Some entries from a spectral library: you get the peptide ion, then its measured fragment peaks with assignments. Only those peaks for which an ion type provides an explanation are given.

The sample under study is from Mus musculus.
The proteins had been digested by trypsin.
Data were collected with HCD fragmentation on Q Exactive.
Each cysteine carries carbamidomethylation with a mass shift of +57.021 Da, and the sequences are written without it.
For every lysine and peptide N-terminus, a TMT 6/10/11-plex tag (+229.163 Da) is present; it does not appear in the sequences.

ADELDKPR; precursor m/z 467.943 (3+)
112.087 10 R-NH3 immonium
158.092 13 y1-NH3
175.119 55 y1
230.170 100 intact tag
255.145 18 y2-NH3
272.172 23 y2
273.212 7 a1
301.208 11 b1
315.219 49 y3^2
416.234 49 b2
429.275 9 y5^2
455.318 28 internal KP
493.795 14 y6^2
517.283 9 a3
545.277 29 b3
565.828 9 b6^2
658.362 9 b4
773.388 38 b5
Assignment confidence: very strong

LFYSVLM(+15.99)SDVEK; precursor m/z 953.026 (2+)
120.081 3 F immonium
136.076 3 Y immonium
230.170 100 intact tag
315.260 25 a1
343.254 49 b1
376.276 33 y1
462.328 13 a2
487.308 2 y2-H2O
490.323 34 b2
505.318 13 y2
604.387 29 y3
625.391 10 a3
653.386 18 b3
712.423 4 a4
719.415 6 y4
722.408 8 b4-H2O
740.418 23 b4
806.446 8 y5
811.491 10 a5
821.476 7 b5-H2O
839.487 15 b5
889.485 14 y6-CH4SO
921.027 19 parent-CH4SO^2
1002.567 11 y7-CH4SO
1035.607 3 b7-CH4SO
1101.634 2 y8-CH4SO
1188.670 5 y9-CH4SO
1237.666 4 b9-CH4SO
1351.726 3 y10-CH4SO
1498.797 4 y11-CH4SO
Assignment confidence: very strong

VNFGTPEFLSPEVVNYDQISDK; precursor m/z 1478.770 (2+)
120.081 8 F immonium
136.076 2 Y immonium
199.108 15 internal TP
227.102 24 internal PE
230.170 100 intact tag
301.244 23 a1
314.134 4 internal SPE
326.171 6 internal PEV
329.238 32 b1
374.171 7 internal PEF
376.275 61 y1
415.286 5 a2
443.281 34 b2
491.303 8 y2
562.355 21 a3
578.335 20 y3
590.350 16 b3
647.371 27 b4
691.418 6 y4
720.423 18 a5
730.409 3 b5-H2O
748.419 21 b5
801.465 3 y5-H2O
802.455 6 y5-NH3
819.478 6 y5
934.501 4 y6
946.521 2 a7
947.519 2 a7+i
974.514 9 b7
1121.582 4 b8
1211.607 3 y8
1234.665 2 b9
Assignment confidence: very strong

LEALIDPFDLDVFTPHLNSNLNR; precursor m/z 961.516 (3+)
110.072 22 H immonium
120.081 31 F immonium
175.119 15 y1
201.124 9 internal ID-CO
213.087 8 internal DP
217.134 23 internal PF-CO
229.118 10 internal ID
230.170 45 intact tag
235.119 30 internal PH
245.129 12 internal PF
315.260 10 a1
343.255 22 b1
360.156 65 internal DPF
472.297 29 b2
475.183 28 internal DPFD
484.257 12 y8^2
543.335 48 b3
588.266 21 internal PFDLD
603.320 8 y5
656.419 70 b4
717.362 24 y6
769.501 31 b5
830.453 26 y7
884.529 100 b6
967.506 9 y8
1064.562 50 y9
Assignment confidence: very strong

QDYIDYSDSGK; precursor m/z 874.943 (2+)
136.076 12 Y immonium
230.170 100 intact tag
330.234 10 a1
358.228 22 b1
376.275 22 y1
433.298 9 y2
473.256 62 b2
520.329 43 y3
636.319 19 b3
749.401 9 b4
864.429 28 b5
866.420 24 parent-NH3^2
885.450 18 y6
1000.474 9 y7
Assignment confidence: very strong